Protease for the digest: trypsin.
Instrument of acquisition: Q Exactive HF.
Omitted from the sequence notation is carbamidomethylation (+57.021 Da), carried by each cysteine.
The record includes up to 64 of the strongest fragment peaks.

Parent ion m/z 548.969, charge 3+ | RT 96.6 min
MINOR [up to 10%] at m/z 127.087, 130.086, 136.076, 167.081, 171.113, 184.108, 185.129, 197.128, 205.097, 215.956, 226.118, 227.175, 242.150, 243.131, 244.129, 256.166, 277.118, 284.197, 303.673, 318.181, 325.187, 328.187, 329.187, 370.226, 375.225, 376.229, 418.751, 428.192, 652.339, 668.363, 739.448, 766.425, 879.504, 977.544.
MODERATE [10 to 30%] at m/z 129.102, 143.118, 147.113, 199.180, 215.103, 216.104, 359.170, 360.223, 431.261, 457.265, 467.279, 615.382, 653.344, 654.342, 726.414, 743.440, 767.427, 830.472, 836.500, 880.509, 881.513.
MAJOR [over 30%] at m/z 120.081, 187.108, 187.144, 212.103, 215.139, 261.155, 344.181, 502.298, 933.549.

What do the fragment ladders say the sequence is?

For precursor m/z 548.969 and charge 3+: neutral mass 1643.885 Da.

y ladder, starting at 19.018 for water plus a proton, read from the C-terminus:
y1 147.113: +128.095 = K
y2 261.155: +114.042 = N
y3 360.223: +99.068 = V
y4 431.261: +71.038 = A
y5 502.298: +71.037 = A
y6 615.382: +113.084 = L/I
y7 743.440: +128.058 = Q
y8 830.472: +87.032 = S
y9 977.544: +147.072 = F
What is left from the last y ion to MH+: 667.35 = an open gap

The b series goes from the N-terminus, and its starting value is a proton (1.007):
b2 215.139: +214.132 = a gap (could be L/I + T, in either order)
b3 344.181: +129.042 = E
b4 457.265: +113.084 = L/I
b6 668.363: +211.098 = a gap (could be N + P, in either order)

From these steps alone: [214.132 Da]EL[211.098 Da]FSQLAAVNK. I and L are not distinguished.

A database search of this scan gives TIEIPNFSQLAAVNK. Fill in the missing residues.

The gap of 214.132 is TI, calculated 214.132.
The gap of 211.098 is PN, calculated 211.096.
Whole peptide: calculated 1643.888 Da, measured 1643.885.

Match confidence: 99%
Interpreted peaks: 187.144: a2; 120.081: Imm-F; 215.139: b2; 344.181: b3; 502.298: y5; 261.155: y2; 212.103: int. PN; 615.382: y6; 129.102: y1-H2O; 431.261: y4; 457.265: b4; 360.223: y3; 147.113: y1; 830.472: y8; 359.170: int. PNF; 726.414: y7-NH3; 743.440: y7; 143.118: int. AV-CO; 197.128: b2-H2O; 244.129: y2-NH3; 243.131: int. IE; 130.086: y1-NH3; 256.166: int. LAA; 668.363: b6; 171.113: int. AV; 185.129: int. LA; 184.108: int. PN-CO; 977.544: y9; 242.150: int. QL; 325.187: int. IPN
Likely co-fragmented peptide: FGLIGLLPPHIQTLK, charge 3, m/z 549.67; its peaks: 205.097: b2; 318.181: b3; 739.448: y6; 836.500: y7; 933.549: y8